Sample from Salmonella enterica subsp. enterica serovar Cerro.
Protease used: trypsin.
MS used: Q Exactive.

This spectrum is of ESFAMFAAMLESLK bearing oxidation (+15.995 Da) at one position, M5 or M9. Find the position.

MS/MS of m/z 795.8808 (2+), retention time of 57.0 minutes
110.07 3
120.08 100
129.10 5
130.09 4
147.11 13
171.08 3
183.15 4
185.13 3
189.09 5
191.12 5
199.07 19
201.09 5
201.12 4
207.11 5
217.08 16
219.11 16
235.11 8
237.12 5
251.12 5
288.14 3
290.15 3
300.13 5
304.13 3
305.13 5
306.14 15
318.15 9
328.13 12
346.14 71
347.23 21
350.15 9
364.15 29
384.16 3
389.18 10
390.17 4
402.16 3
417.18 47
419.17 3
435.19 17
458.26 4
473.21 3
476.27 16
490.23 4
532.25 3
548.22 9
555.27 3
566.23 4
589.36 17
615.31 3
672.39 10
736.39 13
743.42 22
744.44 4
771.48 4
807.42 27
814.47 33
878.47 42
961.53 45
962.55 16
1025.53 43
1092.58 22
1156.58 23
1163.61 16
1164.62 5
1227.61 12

The location is M9: ESFAMFAAM[Oxidation]LESLK. A modification at M9 accounts for y7 at 807.42, y8 at 878.47 and y9 at 1025.53, whereas one at M5 does not.

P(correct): 99%
Peak labels: 147.11 = y1, 347.23 = y3, 476.27 = y4, 589.36 = y5, 736.39 = y6, 807.42 = y7, 878.47 = y8, 1025.53 = y9, 1156.58 = y10, 1227.61 = y11, 217.08 = b2, 364.15 = b3, 435.19 = b4, 566.23 = b5, 129.10 = y1-H2O, 130.09 = y1-NH3, 458.26 = y4-H2O, 672.39 = y6-CH4SO, 743.42 = y7-CH4SO, 814.47 = y8-CH4SO, 961.53 = y9-CH4SO, 1092.58 = y10-CH4SO, 1163.61 = y11-CH4SO, 199.07 = b2-H2O, 346.14 = b3-H2O, 417.18 = b4-H2O, 548.22 = b5-H2O, 189.09 = a2, 191.12 = int. FA-CO, 201.12 = int. SL, 207.11 = int. SF-CO, 219.11 = int. FA, 235.11 = int. SF, 288.14 = int. SFA-H2O, 290.15 = int. FAA, 306.14 = int. SFA, 350.15 = int. FAM, 390.17 = int. M[Oxidation]LE, 120.08 = Imm-F